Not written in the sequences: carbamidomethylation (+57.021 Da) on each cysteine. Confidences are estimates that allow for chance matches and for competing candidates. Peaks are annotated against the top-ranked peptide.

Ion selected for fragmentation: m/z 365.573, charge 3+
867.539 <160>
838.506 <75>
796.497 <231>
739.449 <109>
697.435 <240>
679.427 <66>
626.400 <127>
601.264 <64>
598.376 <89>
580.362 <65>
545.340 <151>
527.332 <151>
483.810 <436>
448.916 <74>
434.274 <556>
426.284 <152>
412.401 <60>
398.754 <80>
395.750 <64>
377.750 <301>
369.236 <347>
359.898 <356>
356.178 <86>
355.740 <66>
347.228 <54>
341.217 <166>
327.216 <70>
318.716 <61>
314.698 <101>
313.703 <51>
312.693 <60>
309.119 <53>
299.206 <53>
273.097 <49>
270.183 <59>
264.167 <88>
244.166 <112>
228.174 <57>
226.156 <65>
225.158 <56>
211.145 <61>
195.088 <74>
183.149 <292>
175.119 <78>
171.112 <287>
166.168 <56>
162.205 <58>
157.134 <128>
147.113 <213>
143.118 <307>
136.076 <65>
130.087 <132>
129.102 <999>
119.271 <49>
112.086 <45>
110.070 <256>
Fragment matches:
m/z 112.09: immonium R-NH3
m/z 129.10: y1-H2O
m/z 130.09: y1-NH3
m/z 147.11: y1
m/z 171.11: y3++
m/z 211.15: b2-NH3
m/z 226.16: y2-H2O
m/z 228.17: b2
m/z 244.17: y2
m/z 270.18: int(VAV)
m/z 299.21: b3
m/z 318.72: b6-NH3++
m/z 341.22: y3
m/z 359.90: prec-NH3+++
m/z 369.24: b7-NH3++
m/z 377.75: b7++
m/z 398.75: y7++
m/z 426.28: b8++
m/z 434.27: y8++
m/z 483.81: y9++
m/z 580.36: y5-H2O
m/z 598.38: y5
m/z 679.43: y6-H2O
m/z 697.44: y6
m/z 796.50: y7
m/z 867.54: y8
Possible peptides:
1. KVAVVRTPPK (prob. 99%)
Elemental formula: C50H91N15O12
Calculated monoisotopic mass: 1093.6972 Da
Measured neutral mass: 1093.697 Da
Residues the ladder does not order: R6-T7

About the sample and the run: Species listed for the study: Homo sapiens and Mus musculus. The sample: strain: C57BL/6; material: cerebellum; genotype: wild type; extract: whole tissue lysate (8 M urea); method: Orbitrap Exploris 480. Cleaved with trypsin. Fragmentation method: HCD.